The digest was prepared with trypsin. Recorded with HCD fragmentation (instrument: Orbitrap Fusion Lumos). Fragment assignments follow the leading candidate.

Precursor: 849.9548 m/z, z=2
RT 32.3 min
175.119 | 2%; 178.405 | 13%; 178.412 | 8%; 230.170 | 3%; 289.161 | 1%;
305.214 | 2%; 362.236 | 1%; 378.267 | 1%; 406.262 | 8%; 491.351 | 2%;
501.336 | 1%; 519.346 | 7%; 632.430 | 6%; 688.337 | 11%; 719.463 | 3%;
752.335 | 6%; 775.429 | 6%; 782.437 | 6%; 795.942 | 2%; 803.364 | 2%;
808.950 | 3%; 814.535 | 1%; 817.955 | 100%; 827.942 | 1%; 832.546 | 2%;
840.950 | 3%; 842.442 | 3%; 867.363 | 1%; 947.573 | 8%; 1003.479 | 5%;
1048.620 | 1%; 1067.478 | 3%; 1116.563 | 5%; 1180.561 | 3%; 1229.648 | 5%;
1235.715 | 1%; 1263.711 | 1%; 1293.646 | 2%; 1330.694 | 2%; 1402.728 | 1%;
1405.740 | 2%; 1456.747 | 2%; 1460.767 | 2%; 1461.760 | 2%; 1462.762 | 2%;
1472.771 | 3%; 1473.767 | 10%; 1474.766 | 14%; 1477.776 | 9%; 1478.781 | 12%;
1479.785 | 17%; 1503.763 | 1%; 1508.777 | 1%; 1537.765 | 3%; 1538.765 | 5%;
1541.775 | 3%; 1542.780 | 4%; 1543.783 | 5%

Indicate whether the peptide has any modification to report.
Yes: a TMTpro tag on the N-terminus and oxidation on M10.

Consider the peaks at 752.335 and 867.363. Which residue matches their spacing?
Observed difference: 115.028. Matching residue: aspartate (D). Residue mass: 115.027.

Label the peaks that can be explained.
817.955 → p-CH4SO^2
688.337 → y6-CH4SO
947.573 → b6
406.262 → b1
519.346 → b2
632.430 → b3
752.335 → y6
1003.479 → y9-CH4SO
1229.648 → y11-CH4SO
1116.563 → y10-CH4SO
840.950 → p-H2O^2
1067.478 → y9
719.463 → b4
1180.561 → y10
1293.646 → y11
175.119 → y1
832.546 → b5
803.364 → y7-CH4SO
491.351 → a2
305.214 → cleaved tag
378.267 → a1
1048.620 → b7
814.535 → b5-H2O
289.161 → y2
1235.715 → a9
501.336 → b2-H2O
867.363 → y7
1263.711 → b9

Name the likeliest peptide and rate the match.
#1 (tmtpro)-TIISLDTSQM(ox)NR (near certain, 99%)

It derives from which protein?
Alkyldihydroxyacetonephosphate synthase, peroxisomal (AGPS, O00116), residues 254 to 265.

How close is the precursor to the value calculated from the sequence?
The m/z should be 849.9544 in theory, so the error is +0.5 ppm.

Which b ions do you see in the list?
b1, b2, b3, b4, b5, b6, b7 and b9.